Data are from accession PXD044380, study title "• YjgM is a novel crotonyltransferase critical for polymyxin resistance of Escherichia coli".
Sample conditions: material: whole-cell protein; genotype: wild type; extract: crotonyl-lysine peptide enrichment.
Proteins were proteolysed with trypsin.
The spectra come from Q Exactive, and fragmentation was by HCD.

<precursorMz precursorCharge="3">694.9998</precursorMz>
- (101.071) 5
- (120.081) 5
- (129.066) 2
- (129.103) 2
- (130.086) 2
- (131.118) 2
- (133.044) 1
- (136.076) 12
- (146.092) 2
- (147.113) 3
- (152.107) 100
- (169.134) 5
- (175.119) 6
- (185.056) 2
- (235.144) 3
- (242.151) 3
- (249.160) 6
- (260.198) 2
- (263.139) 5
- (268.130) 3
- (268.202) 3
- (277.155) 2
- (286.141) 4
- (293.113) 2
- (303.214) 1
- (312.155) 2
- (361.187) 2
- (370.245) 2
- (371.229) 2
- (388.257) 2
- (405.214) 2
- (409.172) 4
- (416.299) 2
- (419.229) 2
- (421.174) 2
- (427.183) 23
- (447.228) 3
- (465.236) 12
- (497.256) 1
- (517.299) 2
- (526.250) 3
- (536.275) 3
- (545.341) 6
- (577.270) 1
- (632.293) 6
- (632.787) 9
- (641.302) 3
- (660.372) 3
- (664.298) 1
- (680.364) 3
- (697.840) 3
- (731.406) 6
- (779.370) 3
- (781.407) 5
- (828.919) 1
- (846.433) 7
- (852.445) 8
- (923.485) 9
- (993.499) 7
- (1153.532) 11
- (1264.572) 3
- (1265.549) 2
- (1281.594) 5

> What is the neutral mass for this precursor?
In daltons, 2081.978, from (m/z − 1.00728) × 3.

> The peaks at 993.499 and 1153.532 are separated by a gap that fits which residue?
With a residue mass of 160.031, cysteine (C) with carbamidomethylation matches the gap of 160.033.

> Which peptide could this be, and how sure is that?
DDK(cr)VYLQC(cam)FDADELKR 0.99

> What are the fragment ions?
175.119: y(1) | 303.214: y(2) | 416.299: y(3) | 545.341: y(4) | 660.372: y(5) | 731.406: y(6) | 846.433: y(7) | 993.499: y(8) | 497.256: y(8)^2 | 1153.532: y(9) | 577.270: y(9)^2 | 1281.594: y(10) | 641.302: y(10)^2 | 697.840: y(11)^2 | 779.370: y(12)^2 | 427.183: b(3) | 526.250: b(4) | 1264.572: y(10)-17 | 632.293: y(10)-18^2 | 632.787: y(10)-17^2 | 409.172: b(3)-18 | 371.229: int(ELK) | 405.214: int(YLQ) | 101.071: imm. Q | 120.081: imm. F | 133.044: imm. C(cam) | 136.076: imm. Y

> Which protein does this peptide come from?
Glycerophosphodiester phosphodiesterase, periplasmic (glpQ, P09394), residues 202 to 217.

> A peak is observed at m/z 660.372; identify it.
The annotation at m/z 660.372 is y(5), which stands for the last 5 residues (DELKR), charge 1+.